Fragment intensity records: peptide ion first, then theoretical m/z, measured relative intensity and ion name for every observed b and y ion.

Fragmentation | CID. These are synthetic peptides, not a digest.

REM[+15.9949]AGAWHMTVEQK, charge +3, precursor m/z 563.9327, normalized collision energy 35
217.097 : 6 "b3 2+"
252.145 : 3 "y4 2+"
275.171 : 141 "y2"
281.126 : 11 "b5 2+"
286.151 : 18 "b2"
368.189 : 53 "y6 2+"
404.214 : 33 "y3"
409.684 : 33 "b7 2+"
433.186 : 39 "b3"
436.718 : 313 "y7 2+"
478.214 : 581 "b8 2+"
503.282 : 59 "y4"
504.223 : 30 "b4"
529.758 : 154 "y8 2+"
543.734 : 295 "b9 2+"
594.258 : 231 "b10 2+"
604.330 : 327 "y5"
629.306 : 47 "y11 2+"
632.282 : 182 "b6"
643.792 : 202 "b11 2+"
708.313 : 1000 "b12 2+"
735.371 : 607 "y6"
767.345 : 14 "y13 2+"
772.343 : 422 "b13 2+"
818.361 : 355 "b7"
872.429 : 123 "y7"
955.420 : 47 "b8"
1058.509 : 6 "y8"
1086.461 : 21 "b9"
1129.546 : 3 "y9"
1186.567 : 1 "y10"
1187.508 : 2 "b10"
1286.577 : 6 "b11"

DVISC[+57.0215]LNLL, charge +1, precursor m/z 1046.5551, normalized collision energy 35
328.187 : 2 "b3"
359.229 : 5 "y3"
415.219 : 4 "b4"
472.313 : 10 "y4"
575.249 : 22 "b5"
632.344 : 33 "y5"
688.333 : 79 "b6"
719.376 : 77 "y6"
802.376 : 210 "b7"
832.460 : 50 "y7"
915.460 : 1000 "b8"
931.528 : 24 "y8"

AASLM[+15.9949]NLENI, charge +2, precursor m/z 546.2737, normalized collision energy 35
230.114 : 30 "b3"
246.145 : 447 "y2"
343.198 : 32 "b4"
375.187 : 296 "y3"
488.271 : 194 "y4"
490.233 : 318 "b5"
602.314 : 234 "y5"
604.276 : 162 "b6"
717.360 : 444 "b7"
749.350 : 94 "y6"
846.403 : 1000 "b8"
862.434 : 49 "y7"
949.466 : 16 "y8"
960.445 : 781 "b9"
1020.503 : 1 "y9"